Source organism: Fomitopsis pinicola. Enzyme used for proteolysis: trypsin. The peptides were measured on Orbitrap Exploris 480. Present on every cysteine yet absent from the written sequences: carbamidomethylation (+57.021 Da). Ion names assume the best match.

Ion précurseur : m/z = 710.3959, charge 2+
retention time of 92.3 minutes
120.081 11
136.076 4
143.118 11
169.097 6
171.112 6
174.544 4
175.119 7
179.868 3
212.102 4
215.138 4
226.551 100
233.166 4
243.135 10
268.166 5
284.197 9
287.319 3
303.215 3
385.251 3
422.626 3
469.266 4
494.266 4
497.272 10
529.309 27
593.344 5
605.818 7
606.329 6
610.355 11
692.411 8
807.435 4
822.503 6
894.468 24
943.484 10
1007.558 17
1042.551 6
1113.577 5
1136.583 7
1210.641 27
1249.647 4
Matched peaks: [(120.081, "imm(F)"), (143.118, "a2"), (171.112, "b2"), (175.119, "y1"), (284.197, "b3"), (494.266, "y4"), (593.344, "y5"), (692.411, "y6"), (807.435, "y7"), (894.468, "y8"), (1007.558, "y9"), (1136.583, "y10")]
Proposed sequence: GILEISDVVFATR
Reliability: firm
Modified residues: none | Elemental formula: C64H106N16O20 | Theoretical neutral mass: 1418.7769 Da | Matched intensity: 29% | Backbone bonds with an ion: 9 of 12 | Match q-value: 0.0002 | Neutral mass: 1418.777 Da